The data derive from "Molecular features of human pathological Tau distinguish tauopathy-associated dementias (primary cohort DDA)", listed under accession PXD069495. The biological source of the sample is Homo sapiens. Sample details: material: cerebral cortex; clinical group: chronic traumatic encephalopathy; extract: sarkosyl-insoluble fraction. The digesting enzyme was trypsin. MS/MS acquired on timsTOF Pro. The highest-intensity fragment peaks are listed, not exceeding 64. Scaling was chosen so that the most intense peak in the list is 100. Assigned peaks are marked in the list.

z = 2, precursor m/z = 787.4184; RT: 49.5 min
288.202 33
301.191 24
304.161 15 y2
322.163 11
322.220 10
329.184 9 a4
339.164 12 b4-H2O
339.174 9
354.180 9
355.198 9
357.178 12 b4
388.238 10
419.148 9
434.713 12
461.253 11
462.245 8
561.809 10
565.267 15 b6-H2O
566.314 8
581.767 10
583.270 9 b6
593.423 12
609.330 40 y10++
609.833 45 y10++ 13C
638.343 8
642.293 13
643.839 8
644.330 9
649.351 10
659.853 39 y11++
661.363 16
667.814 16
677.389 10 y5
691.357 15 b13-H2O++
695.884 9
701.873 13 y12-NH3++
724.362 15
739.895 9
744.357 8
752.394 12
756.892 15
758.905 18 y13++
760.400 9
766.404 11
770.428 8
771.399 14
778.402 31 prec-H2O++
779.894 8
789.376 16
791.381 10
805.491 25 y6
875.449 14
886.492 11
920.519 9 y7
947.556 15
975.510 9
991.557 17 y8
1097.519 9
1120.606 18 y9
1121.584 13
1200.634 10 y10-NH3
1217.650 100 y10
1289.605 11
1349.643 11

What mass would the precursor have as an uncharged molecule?
A neutral mass of 1572.822 Da follows from (m/z − 1.00728) × 2.

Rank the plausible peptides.
GPTTPEADKIFLER (0.99)

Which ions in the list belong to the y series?
y2, y5, y6, y7, y8, y9, y10, y11 and y13.

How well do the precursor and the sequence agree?
theoretical_mz=787.4147; error=+4.7 ppm.